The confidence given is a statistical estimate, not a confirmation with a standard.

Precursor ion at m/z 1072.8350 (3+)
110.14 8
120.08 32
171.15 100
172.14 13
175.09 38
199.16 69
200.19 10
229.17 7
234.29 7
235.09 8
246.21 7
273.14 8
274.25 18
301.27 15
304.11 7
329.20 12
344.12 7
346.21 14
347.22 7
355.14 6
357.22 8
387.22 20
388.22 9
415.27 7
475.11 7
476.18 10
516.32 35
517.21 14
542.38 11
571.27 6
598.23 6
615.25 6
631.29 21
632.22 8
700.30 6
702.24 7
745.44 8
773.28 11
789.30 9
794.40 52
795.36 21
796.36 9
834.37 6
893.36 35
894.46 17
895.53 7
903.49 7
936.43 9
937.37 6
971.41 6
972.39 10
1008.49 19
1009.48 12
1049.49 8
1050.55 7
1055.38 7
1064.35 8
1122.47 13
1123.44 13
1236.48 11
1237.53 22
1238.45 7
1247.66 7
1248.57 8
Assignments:
- 175.09: y_1
- 274.25: y_2
- 387.22: y_3
- 516.32: y_4
- 631.29: y_5
- 794.40: y_6
- 893.36: y_7
- 1008.49: y_8
- 1122.47: y_9
- 1236.48: y_10
- 1248.57: y_22++
- 199.16: b_2
- 346.21: b_3
- 834.37: b_8
- 971.41: b_9
- 1247.66: b_11
- 745.44: b_14++
- 329.20: b_3-NH3
- 415.27: b_4-H2O
- 171.15: a_2
- 110.14: immonium H
- 120.08: immonium F
- 517.21: y_4 M+1
- 632.22: y_5 M+1
- 795.36: y_6 M+1
- 894.46: y_7 M+1
- 1009.48: y_8 M+1
Assignment: VVFSSSNIHYLQGGSDGTMNNDVYDELVR
Certainty: 99%
PTMs: none
Elemental formula: C138H210N38O49S
Explained intensity: 66%
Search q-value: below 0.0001
Protein match: Putative tail sheath protein (SPN3US_0256, G5DEZ9)
Position in protein: 356-384
Precursor neutral mass: 3215.483 Da
Stretches of unproven order: S4-N7, Y10-L11, Q12-G14, S15-M19

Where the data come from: Sampled organism(s): Salmonella phage SPN3US. Conditions of this sample: material: cells; medium: M9CA medium with glucose. The protein sample was treated with trypsin for digestion. MS instrument: Orbitrap Fusion Lumos. Fragment m/z values are accurate only to about 0.5.